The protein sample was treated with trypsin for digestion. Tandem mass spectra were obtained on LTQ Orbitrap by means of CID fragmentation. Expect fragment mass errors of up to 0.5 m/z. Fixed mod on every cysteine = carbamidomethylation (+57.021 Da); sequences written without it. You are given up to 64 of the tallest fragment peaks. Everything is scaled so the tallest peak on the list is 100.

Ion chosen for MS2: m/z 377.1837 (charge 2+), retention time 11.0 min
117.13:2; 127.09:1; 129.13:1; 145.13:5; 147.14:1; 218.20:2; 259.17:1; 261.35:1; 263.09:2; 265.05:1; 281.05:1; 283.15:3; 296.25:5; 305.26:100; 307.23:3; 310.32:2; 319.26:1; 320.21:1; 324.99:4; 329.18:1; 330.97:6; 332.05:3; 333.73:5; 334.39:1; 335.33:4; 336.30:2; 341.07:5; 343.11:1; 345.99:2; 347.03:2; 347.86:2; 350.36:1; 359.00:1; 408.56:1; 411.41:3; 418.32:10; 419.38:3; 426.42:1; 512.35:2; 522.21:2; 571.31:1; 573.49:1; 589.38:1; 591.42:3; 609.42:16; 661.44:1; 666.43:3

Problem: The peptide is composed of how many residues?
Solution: The peptide is 7 residues long.

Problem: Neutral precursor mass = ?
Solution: Multiplying (m/z − 1.00728) by 2 gives a neutral mass of 752.353 Da.

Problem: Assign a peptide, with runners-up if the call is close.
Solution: SGPTTYK 0.99

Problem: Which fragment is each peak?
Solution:
411.41 y3
512.35 y4
609.42 y5
305.26 y5²⁺
666.43 y6
333.73 y6²⁺
145.13 b2
591.42 y5-H2O
296.25 y5-H2O²⁺

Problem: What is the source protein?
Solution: Immunoglobulin heavy constant mu (IGHM, P01871), residues 171 to 177; it is shared, with other genes numbering 1.

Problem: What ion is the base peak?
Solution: Ion: y5²⁺. m/z: 305.26. Corresponds to the last 5 residues (PTTYK), charge 2+.